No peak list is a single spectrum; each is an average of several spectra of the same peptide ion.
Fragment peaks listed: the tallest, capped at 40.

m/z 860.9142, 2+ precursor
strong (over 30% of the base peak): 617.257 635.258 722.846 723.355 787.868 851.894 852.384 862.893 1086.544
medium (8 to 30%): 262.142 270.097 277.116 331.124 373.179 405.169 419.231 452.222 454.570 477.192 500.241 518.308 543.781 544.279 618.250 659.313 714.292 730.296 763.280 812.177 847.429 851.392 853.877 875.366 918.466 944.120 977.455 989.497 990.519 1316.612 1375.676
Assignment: FEAGTEPAAEEAVLMR
Assignment confidence: confident, 99%
Mods: none
Molecular formula: C74H117N19O26S
Theoretical neutral mass: 1719.8138 Da
Explained intensity: 61%
Peak labels: 277.12 = b2, 405.17 = b4, 419.23 = y3, 518.31 = y4, 543.78 = y10(2+), 544.28 = y10(2+) M+1, 617.26 = b6-18, 618.25 = b6-18 M+1, 635.26 = b6, 714.29 = b7-18, 722.85 = y14(2+), 723.36 = y14(2+) M+1, 847.43 = y7, 851.89 = precursor-18(2+), 852.38 = precursor-17(2+), 918.47 = y8, 989.50 = y9, 1086.54 = y10, 1316.61 = y12

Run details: Source species: Zea mays. Precursors were fragmented using CID.